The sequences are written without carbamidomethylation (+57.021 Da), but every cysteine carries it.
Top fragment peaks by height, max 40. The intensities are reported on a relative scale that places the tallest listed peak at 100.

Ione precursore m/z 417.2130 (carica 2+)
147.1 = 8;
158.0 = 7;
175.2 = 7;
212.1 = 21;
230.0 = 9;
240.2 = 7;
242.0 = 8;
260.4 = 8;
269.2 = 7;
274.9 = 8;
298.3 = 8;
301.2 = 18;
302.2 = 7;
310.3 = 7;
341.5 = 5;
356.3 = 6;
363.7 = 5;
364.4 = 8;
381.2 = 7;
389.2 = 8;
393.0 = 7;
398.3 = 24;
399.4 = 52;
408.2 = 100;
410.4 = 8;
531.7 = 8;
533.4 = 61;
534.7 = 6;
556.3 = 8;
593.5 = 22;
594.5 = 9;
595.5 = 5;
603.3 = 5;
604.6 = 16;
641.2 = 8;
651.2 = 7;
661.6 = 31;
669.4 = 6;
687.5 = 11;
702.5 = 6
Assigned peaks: 147.1 is y1, 260.4 is y2, 533.4 is y4, 604.6 is y5, 661.6 is y6, 230.0 is b3, 301.2 is b4, 687.5 is b7, 212.1 is b3-18, 556.3 is b6-18, 669.4 is b7-18, 408.2 is precursor-18(2+)
Best hit: DGGASWIK (99%)
Mods: none | Elemental formula: C37H56N10O12 | Theoretical neutral mass: 832.4079 Da | Matched intensity: 52% | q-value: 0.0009 | Protein match: Glycoside hydrolase family 32 protein (M408DRAFT_119217, A0A0C2WTK1) | Protein's organism: Serendipita vermifera | Neutral mass: 832.411 Da | Order taken from the database: D1-G2, S5-W6

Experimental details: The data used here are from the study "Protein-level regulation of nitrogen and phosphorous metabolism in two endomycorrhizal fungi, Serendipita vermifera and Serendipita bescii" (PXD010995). Species of origin: Serendipita vermifera MAFF 305830. The study characterises how two endomycorrhizal Serendipitaceae fungi, Serendipita vermifera and Serendipita bescii, respond at the protein level to nitrogen or phosphorus starvation in vitro. Each fungus was grown in control, nitrogen-starved and phosphorus-starved conditions in biological triplicate, and the culture supernatant proteome was profiled, mostly with duplicate injections. Sample details: method: 2D LC-MS/MS, LTQ Orbitrap. Digestion: trypsin. The fragment scans are low resolution (about ±0.5 m/z).